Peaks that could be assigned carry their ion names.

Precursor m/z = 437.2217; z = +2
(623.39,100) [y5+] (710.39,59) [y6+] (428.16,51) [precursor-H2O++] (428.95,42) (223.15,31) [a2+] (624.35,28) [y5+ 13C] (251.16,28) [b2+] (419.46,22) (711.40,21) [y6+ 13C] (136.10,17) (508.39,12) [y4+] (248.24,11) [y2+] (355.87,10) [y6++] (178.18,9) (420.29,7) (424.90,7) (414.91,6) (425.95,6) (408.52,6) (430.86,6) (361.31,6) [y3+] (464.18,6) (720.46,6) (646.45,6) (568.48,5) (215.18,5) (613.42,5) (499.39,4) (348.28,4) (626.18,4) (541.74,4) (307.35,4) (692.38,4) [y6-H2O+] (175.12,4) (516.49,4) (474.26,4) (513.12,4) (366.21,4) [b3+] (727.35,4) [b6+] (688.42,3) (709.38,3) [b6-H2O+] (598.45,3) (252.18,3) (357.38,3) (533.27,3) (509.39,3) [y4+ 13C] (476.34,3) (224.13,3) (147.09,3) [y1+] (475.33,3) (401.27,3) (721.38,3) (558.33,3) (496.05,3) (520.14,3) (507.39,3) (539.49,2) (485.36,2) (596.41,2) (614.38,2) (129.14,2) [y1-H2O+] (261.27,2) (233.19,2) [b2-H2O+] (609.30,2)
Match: YSDFITK, 99%
Mods: none
Formula: C41H60N8O13
Explained intensity: 60%
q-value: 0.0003
Measured neutral mass: 872.429 Da

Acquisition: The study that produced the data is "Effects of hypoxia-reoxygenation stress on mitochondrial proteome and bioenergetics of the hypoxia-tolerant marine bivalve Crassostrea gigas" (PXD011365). The analysed material came from Magallana gigas. enzyme=trypsin. MS2 resolution: low (0.5 m/z tolerance).